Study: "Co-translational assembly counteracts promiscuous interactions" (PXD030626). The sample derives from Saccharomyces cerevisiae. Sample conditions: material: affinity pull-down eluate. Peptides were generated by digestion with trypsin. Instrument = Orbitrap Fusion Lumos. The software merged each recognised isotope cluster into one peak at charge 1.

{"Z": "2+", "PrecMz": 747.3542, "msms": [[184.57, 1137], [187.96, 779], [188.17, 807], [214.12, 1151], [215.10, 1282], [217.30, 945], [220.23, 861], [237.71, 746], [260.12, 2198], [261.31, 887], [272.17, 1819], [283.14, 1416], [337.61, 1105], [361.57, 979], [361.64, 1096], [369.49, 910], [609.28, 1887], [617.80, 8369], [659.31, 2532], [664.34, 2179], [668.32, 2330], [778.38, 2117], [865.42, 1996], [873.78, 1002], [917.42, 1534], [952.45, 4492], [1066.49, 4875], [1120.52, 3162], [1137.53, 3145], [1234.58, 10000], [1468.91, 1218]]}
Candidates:
  SATPANSSNGANFQK (confidence 0.99)
Molecular formula: C61H96N20O24
Monoisotopic mass: 1492.6906 Da
Precursor mass error: +2.1 ppm
Intensity explained: 69%
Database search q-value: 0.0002
Source protein: ADP-ribosylation factor GTPase-activating protein GCS1 (GCS1, P35197)
Residues: 168-182
Organism: Saccharomyces cerevisiae
Residues whose order the peaks leave open: S1-A2, G10-K15
Peak annotations:
- b3, 260.12
- int PAN, 283.14
- y12-NH3^2, 609.28
- y12^2, 617.80
- y13-H2O^2, 659.31
- y6, 664.34
- y13^2, 668.32
- y7, 778.38
- y8, 865.42
- y9, 952.45
- y10, 1066.49
- y11, 1137.53
- y12, 1234.58